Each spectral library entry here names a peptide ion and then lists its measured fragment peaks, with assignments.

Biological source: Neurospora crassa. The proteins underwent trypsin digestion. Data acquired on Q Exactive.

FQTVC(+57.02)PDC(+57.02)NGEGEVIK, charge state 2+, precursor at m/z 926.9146
(120.081,0.99) [immonium F]
(129.103,0.28) [y1-H2O]
(133.043,0.29) [immonium C(cam)]
(147.113,0.15) [y1]
(165.103,0.55)
(173.129,0.13)
(175.120,0.50)
(240.135,0.17)
(259.108,0.23) [b2-NH3]
(260.197,0.15) [y2]
(276.135,1.00) [b2]
(280.113,0.08)
(333.154,0.15)
(342.145,0.08)
(359.172,0.76) [b3-H2O]
(373.119,0.15) [internal-C(+57.02)PD]
(377.184,0.34) [b3]
(419.244,0.50)
(458.238,0.16) [b4-H2O]
(545.327,0.16) [y5]
(591.290,0.17)
(644.408,0.24)
(692.341,0.29)
(731.383,0.14) [y7]
(763.374,0.53)
(874.104,0.18)
(874.440,0.16)
(876.463,0.34)
(877.449,0.16)
(908.495,0.16)
(911.115,0.15)
(911.452,0.19)
(917.906,0.14) [precursor-H2O²⁺]
(958.352,0.08)
(1005.456,0.17) [y9]
(1013.521,0.26)
(1173.527,0.14)
(1217.553,0.49) [y11]
(1218.531,0.20)
(1377.551,0.19) [y12]
Posterior probability: 99%

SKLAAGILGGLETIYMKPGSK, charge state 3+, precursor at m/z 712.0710
(102.056,0.07) [immonium E]
(110.072,0.10)
(120.081,0.40)
(129.103,1.00) [y1-H2O]
(136.076,0.30) [immonium Y]
(143.119,0.13) [internal-GI-CO]
(147.113,0.09) [y1]
(171.113,0.12) [internal-GI]
(175.120,0.11)
(177.103,0.09)
(184.074,0.22)
(187.145,0.14) [internal-TI-CO]
(198.124,0.08) [b2-H2O]
(205.097,0.08)
(215.140,0.12) [internal-TI]
(216.135,0.31) [b2]
(228.135,0.13) [internal-LGG]
(242.150,0.12) [internal-AGI]
(260.145,0.08) [internal-MK]
(283.145,0.09)
(285.193,0.12)
(291.168,0.08) [y3]
(311.208,0.17) [b3-H2O]
(313.187,0.13) [internal-LAAG]
(313.224,0.08) [internal-KLA]
(329.219,0.09) [b3]
(341.220,0.12) [internal-GILG]
(370.208,0.12) [y4-H2O]
(378.203,0.08) [internal-TIY]
(388.220,0.88) [y4]
(398.279,0.08)
(516.317,0.19) [y5]
(641.401,0.11) [b7]
(647.355,0.19) [y6]
(810.419,0.36) [y7]
(868.531,0.11) [b10]
(923.504,0.09) [y8]
(981.606,0.07) [b11]
(1024.552,0.10) [y9]
(1153.594,0.07) [y10]
Posterior probability: 99%

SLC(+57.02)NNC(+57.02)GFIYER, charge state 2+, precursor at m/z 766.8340
(110.072,0.18)
(120.081,0.32) [immonium F]
(129.103,0.46)
(133.044,0.80) [immonium C(cam)]
(136.076,0.16) [immonium Y]
(158.093,0.16) [y1-NH3]
(173.129,0.82) [a2]
(175.120,1.00) [y1]
(184.074,0.10)
(186.124,0.17)
(201.124,0.22) [b2]
(230.060,0.12)
(258.057,0.11)
(270.147,0.10)
(275.082,0.25) [internal-C(+57.02)N]
(288.139,0.13)
(304.161,0.20) [y2]
(322.189,0.10)
(340.199,0.11)
(372.100,0.14)
(381.216,0.10)
(389.125,0.13) [internal-C(+57.02)NN]
(392.194,0.19)
(426.274,0.10)
(467.226,0.67) [y3]
(520.254,0.15)
(580.312,0.32) [y4]
(629.337,0.15)
(686.361,0.25)
(727.381,0.11) [y5]
(732.354,0.10)
(738.419,0.32)
(749.380,0.23)
(750.367,0.22)
(784.403,0.46) [y6]
(944.428,0.32) [y7]
(1041.450,0.13) [y8-NH3]
(1058.478,0.31) [y8]
(1172.517,0.29) [y9]
(1332.546,0.13) [y10]
Posterior probability: 99%